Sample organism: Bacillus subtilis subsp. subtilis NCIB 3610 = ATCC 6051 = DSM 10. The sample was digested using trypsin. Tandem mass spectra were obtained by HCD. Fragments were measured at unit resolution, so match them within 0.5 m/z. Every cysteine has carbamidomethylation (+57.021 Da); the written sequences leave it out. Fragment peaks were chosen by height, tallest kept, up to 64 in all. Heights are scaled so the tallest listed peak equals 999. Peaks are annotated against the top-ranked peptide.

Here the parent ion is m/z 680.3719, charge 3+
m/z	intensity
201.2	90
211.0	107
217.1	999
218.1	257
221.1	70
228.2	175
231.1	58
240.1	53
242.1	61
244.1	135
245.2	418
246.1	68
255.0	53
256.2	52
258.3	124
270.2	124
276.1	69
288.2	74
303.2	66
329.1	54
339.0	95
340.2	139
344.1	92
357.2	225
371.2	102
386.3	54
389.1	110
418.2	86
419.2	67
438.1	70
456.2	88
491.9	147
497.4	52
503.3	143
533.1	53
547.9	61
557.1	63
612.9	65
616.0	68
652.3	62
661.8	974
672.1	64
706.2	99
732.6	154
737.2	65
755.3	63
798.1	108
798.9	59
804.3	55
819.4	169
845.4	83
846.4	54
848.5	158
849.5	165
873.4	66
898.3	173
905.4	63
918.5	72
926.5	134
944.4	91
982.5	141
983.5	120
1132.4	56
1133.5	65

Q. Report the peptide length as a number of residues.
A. A total of 18 residues.

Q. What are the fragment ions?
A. 217.1 (a2), 245.2 (b2), 303.2 (y2), 344.1 (b3), 491.9 (y8++), 503.3 (y4), 612.9 (y10++), 661.8 (y11++), 732.6 (y6), 798.1 (y14++), 845.4 (y7), 846.4 (y7 isotope), 848.5 (y15++), 898.3 (y16++), 982.5 (y8)

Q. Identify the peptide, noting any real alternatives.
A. MIVTSSVPLEHLNDSLKR
P(correct): 99%

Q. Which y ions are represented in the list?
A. y2, y4, y6, y7, y8, y10, y11, y14, y15 and y16.

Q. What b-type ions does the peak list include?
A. b2 and b3.

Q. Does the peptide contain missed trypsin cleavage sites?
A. Missed sites: 1, after K17.